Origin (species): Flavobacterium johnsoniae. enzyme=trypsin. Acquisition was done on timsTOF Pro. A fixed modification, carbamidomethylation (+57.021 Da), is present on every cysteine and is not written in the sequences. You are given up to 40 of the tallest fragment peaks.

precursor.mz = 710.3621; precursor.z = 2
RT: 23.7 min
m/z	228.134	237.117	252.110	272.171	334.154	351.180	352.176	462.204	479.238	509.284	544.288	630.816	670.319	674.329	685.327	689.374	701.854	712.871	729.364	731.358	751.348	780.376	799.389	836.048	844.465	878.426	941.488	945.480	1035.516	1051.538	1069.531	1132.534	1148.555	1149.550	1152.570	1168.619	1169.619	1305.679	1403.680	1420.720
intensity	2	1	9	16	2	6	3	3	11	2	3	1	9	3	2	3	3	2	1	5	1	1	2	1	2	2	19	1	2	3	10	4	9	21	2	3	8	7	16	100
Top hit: NHVQPIGMGVDPR (99%)
Precursor error: +0.5 ppm
Bonds covered: 7 of 12
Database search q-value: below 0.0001
Protein: Pyruvate dehydrogenase E1 component subunit alpha (pdhA, A0A1M5GET3)
Protein positions: 69-81
Organism: Flavobacterium johnsoniae
Precursor neutral mass: 1418.710 Da
Residues the ladder does not order: P5-I6, M8-D11, P12-R13
What each peak is:
941.49	y9
272.17	y2
479.24	b4
1148.56	b11
252.11	b2
1305.68	y12
351.18	b3
731.36	y7
462.20	b4-NH3
689.37	b6
674.33	y6
1051.54	y10-H2O
1168.62	y11
701.85	p-NH3^2
334.15	b3-NH3
729.36	b7-NH3